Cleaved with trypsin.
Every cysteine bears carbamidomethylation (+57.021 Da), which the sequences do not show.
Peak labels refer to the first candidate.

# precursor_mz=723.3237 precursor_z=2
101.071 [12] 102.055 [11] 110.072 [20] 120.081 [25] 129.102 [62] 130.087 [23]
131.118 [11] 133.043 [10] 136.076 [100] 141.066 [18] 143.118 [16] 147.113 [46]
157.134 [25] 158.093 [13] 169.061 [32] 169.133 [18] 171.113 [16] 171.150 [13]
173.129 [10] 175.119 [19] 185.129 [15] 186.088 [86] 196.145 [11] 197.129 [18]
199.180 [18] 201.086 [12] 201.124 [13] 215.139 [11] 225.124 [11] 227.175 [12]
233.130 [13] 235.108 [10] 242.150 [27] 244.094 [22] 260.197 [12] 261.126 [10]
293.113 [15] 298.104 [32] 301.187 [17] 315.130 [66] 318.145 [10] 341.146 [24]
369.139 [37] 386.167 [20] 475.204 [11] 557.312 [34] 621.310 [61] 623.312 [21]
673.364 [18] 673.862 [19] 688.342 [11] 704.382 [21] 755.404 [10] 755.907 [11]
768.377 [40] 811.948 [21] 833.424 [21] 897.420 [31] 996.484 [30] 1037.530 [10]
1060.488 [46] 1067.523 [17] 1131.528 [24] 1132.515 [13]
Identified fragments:
147.11 y1
621.31 y5
768.38 y6
897.42 y7
1060.49 y8
1131.53 y9
186.09 b2
315.13 b3
386.17 b4
129.10 y1-H2O
130.09 y1-NH3
557.31 y5-CH4SO
704.38 y6-CH4SO
833.42 y7-CH4SO
996.48 y8-CH4SO
1067.52 y9-CH4SO
169.06 b2-NH3
298.10 b3-NH3
369.14 b4-NH3
158.09 a2
201.09 int(EA)
235.11 int(AY)
244.09 int(NE)
293.11 int(YE)
475.20 int(PM(ox)MV)
102.06 immonium E
120.08 immonium F
136.08 immonium Y
Interpretation: ANEAYEFPM(ox)MVK (0.55) or ANEAYEFPMM(ox)VK (0.45)
Localization is not certain.
Neutral mass: 1444.633 Da